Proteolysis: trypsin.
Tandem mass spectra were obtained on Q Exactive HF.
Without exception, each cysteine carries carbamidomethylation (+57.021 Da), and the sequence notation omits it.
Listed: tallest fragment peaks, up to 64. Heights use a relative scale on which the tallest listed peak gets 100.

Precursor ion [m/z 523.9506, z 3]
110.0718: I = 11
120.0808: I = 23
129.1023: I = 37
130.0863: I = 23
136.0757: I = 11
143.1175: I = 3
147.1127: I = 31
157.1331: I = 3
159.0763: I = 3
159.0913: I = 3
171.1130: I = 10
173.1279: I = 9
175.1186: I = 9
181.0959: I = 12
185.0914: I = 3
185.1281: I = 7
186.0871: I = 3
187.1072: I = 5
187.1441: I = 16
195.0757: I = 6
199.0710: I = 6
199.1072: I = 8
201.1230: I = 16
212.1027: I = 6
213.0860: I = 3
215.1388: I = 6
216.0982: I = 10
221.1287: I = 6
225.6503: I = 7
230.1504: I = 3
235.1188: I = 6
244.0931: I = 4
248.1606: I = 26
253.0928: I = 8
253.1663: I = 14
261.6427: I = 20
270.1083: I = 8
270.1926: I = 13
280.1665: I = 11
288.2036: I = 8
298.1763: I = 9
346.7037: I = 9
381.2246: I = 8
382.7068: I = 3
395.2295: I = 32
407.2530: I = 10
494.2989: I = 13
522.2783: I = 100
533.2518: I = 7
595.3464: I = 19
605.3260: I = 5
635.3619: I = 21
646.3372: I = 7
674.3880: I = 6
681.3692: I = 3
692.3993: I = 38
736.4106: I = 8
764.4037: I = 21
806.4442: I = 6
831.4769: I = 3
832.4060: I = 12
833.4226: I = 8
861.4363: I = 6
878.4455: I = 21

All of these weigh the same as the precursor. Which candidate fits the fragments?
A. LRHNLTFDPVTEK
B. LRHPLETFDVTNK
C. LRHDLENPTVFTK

LRHDLENPTVFTK, candidate C.

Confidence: 0.99
Annotation:
- b4, 522.2783
- y6, 692.3993
- y1-H2O, 129.1023
- y3, 395.2295
- y1, 147.1127
- y2, 248.1606
- y1-NH3, 130.0863
- immonium F, 120.0808
- b6, 764.4037
- b5, 635.3619
- b7, 878.4455
- b4 2+, 261.6427
- y5, 595.3464
- internal-TV, 201.1230
- b2-NH3, 253.1663
- y4, 494.2989
- b2, 270.1926
- internal-PT-H2O, 181.0959
- immonium H, 110.0718
- internal-EN-CO, 216.0982
- b3, 407.2530
- internal-PT-CO, 171.1130
- y6 2+, 346.7037
- y5 2+, 298.1763
- internal-TV-CO, 173.1279
- internal-PT, 199.1072
- a6, 736.4106
- internal-HD, 253.0928
- y6-H2O, 674.3880
- internal-NP, 212.1027
- y7, 806.4442
- internal-EN, 244.0931
- b6 2+, 382.7068
- y2-H2O, 230.1504